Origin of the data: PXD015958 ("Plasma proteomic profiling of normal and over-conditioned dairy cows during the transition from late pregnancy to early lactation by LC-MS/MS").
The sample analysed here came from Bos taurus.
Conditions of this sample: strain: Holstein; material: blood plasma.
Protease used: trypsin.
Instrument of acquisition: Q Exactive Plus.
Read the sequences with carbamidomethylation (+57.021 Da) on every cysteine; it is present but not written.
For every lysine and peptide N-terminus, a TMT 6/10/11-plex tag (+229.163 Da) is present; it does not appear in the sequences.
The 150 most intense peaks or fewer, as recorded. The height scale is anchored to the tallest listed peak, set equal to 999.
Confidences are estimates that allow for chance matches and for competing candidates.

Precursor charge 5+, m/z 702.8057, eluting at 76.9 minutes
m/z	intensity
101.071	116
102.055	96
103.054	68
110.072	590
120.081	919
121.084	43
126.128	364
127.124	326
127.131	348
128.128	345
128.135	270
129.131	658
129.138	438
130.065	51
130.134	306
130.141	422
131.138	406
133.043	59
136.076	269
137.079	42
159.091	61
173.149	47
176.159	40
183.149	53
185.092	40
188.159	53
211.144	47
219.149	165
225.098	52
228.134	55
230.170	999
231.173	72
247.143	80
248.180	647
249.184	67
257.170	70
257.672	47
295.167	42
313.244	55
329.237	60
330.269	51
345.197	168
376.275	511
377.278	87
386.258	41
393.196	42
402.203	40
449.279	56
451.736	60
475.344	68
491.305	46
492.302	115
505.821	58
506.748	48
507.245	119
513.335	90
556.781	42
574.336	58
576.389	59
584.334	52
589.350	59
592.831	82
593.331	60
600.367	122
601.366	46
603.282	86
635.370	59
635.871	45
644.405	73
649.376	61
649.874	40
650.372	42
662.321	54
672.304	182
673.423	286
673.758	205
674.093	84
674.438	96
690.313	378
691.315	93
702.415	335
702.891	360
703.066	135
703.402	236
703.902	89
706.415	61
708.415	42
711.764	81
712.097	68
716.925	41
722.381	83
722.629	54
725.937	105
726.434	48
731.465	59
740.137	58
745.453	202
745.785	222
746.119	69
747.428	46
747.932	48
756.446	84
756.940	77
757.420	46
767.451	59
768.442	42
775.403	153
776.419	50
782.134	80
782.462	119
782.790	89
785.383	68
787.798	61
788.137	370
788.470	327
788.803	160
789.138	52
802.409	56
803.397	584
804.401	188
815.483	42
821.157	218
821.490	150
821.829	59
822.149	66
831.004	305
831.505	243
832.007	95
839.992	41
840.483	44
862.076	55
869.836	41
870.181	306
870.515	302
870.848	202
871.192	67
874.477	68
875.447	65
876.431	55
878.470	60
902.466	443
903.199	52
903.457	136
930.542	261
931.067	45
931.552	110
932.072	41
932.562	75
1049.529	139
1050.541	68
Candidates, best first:
1. N(+0.98)EESLVFVQTDKPIYKPEQTVK: 0.99
PTMs: deamidation on N1; Formula: C149[13C]16H265N31[15N]4O47; Calculated mass: 3508.9840 Da; Matched intensity: 69%; Order taken from the database: P13-I14, P17-Q19
Matched peaks:
101.071 → immonium Q
102.055 → immonium E
120.081 → immonium F
121.084 → immonium F iso1
126.128 → reporter ion
127.124 → reporter ion
127.131 → reporter ion
128.128 → reporter ion
128.135 → reporter ion
129.131 → reporter ion
129.138 → reporter ion
130.134 → reporter ion
130.141 → reporter ion
131.138 → reporter ion
136.076 → immonium Y
137.079 → immonium Y iso1
183.149 → int(PI-CO)
211.144 → int(PI)
219.149 → int(VF-CO)
228.134 → int(VQ)
230.170 → cleaved tag
231.173 → cleaved tag iso1
247.143 → int(VF)
345.197 → b1
376.275 → y1
377.278 → y1 iso1
475.344 → y2
574.336 → int(TDK)
576.389 → y3
603.282 → b3
644.405 → y7++
662.321 → a4
672.304 → b4-H2O
673.423 → y11+++
673.758 → y11+++ iso1
674.093 → y11+++ iso2
690.313 → b4
691.315 → b4 iso1
711.764 → y12+++
712.097 → y12+++ iso1
716.925 → y8-H2O++
725.937 → y8++
726.434 → y8++ iso1
731.465 → int(KPIY)
745.453 → y13+++
745.785 → y13+++ iso1
746.119 → y13+++ iso2
775.403 → a5
785.383 → b5-H2O
788.137 → y14+++
788.470 → y14+++ iso1
788.803 → y14+++ iso2
789.138 → y14+++ iso3
803.397 → b5
804.401 → b5 iso1
815.483 → y5-H2O
821.157 → y15+++
821.490 → y15+++ iso1
821.829 → y15+++ iso2
831.004 → y10++
831.505 → y10++ iso1
832.007 → y10++ iso2
870.181 → y16+++
870.515 → y16+++ iso1
870.848 → y16+++ iso2
902.466 → b6
903.199 → y17+++
930.542 → y6
931.552 → y6 iso1
932.562 → y6 iso2
1049.529 → b7
1050.541 → b7 iso1